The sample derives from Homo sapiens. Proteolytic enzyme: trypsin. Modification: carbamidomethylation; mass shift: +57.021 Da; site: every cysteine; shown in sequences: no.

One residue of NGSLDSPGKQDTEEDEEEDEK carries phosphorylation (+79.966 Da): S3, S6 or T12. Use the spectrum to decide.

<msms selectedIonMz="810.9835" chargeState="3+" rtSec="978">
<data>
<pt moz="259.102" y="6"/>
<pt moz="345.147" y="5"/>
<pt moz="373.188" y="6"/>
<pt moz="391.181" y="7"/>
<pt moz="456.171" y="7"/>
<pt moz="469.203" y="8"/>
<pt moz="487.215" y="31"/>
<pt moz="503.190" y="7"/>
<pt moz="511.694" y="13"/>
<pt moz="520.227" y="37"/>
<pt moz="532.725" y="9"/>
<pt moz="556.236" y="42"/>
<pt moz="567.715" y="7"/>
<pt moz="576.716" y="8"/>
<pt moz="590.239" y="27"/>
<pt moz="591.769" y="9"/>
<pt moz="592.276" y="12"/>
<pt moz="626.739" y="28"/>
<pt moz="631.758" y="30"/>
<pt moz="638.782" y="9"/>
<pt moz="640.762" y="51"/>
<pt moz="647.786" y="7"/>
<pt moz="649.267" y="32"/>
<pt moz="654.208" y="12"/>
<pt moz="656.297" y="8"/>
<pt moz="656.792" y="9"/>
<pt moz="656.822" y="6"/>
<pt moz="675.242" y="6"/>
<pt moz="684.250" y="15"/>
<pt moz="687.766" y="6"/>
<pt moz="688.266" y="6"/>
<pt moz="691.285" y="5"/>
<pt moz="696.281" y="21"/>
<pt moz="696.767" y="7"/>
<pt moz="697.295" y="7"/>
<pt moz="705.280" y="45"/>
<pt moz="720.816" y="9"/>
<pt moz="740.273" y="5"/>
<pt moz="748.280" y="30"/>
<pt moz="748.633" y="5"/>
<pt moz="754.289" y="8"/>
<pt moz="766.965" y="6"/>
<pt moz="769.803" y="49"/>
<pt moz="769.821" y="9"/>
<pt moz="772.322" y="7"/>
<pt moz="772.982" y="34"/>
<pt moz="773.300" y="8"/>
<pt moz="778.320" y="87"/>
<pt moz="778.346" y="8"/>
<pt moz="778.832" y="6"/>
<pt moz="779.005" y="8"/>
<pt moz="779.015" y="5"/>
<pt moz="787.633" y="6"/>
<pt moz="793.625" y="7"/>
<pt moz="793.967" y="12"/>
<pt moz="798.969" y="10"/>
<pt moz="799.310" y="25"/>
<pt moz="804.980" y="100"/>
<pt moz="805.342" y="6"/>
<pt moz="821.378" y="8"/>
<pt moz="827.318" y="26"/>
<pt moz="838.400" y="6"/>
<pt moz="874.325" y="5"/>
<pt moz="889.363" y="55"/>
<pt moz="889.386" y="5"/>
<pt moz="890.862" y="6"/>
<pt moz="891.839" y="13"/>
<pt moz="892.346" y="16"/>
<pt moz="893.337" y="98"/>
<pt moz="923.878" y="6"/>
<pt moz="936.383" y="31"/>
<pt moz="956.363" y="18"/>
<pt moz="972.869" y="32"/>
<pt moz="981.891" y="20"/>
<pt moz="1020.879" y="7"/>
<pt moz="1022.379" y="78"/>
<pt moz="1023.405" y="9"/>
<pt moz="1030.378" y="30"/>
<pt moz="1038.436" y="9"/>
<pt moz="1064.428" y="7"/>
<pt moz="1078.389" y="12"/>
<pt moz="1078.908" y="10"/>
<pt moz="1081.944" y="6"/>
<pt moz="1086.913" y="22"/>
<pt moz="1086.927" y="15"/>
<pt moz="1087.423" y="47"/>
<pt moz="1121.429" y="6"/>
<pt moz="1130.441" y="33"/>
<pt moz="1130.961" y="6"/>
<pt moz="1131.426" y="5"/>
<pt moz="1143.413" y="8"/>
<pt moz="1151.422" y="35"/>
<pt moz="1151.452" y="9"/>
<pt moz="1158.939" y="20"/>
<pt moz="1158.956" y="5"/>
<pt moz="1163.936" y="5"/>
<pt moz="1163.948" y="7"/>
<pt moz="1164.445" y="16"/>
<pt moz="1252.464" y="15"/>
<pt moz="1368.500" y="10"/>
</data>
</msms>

ion(s): b5 at 487.215, y16++ at 972.869 and y17++ at 1030.378 | fits: S6 | does not fit: S3. There is a fit between y12++ at 748.280, y15++ at 889.363 and b9 at 936.383 and S6, and none between y12++ at 748.280, y15++ at 889.363 and b9 at 936.383 and T12. Site assignment: S6 (NGSLDS[Phospho]PGKQDTEEDEEEDEK).

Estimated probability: 99%
Fragment matches: b3 at 259.102, y3 at 391.181, b5-H2O at 469.203, b5 at 487.215, y4-NH3 at 503.190, y8++ at 511.694, y4 at 520.227, b10++ at 532.725, b6-H3PO4 at 556.236, b11++ at 590.239, b12-H3PO4++ at 591.769, b12-H3PO4++ isotope at 592.276, y10++ at 626.739, b12-H2O++ at 631.758, b12++ at 640.762, y5 at 649.267, b6 at 654.208, b13-H3PO4++ at 656.297, y11-H2O++ at 675.242, y11++ at 684.250, b13-H2O++ at 696.281, b13-NH3++ at 696.767, b13++ at 705.280, b14-H3PO4++ at 720.816, y12++ at 748.280, b14++ at 769.803, y6 at 778.320, prec-H2O+++ at 804.980, b15++ at 827.318, b9-H3PO4 at 838.400, y15++ at 889.363, b16++ at 891.839, b16++ isotope at 892.346, y7 at 893.337, y16-H3PO4++ at 923.878, b9 at 936.383, b17++ at 956.363, y16++ at 972.869, b18++ at 1020.879, y8 at 1022.379, y17++ at 1030.378, b10 at 1064.428, b19++ at 1078.389, y18++ at 1086.927, y19-H2O++ at 1121.429, y19++ at 1130.441, y9 at 1151.422, y20++ at 1158.939, y10 at 1252.464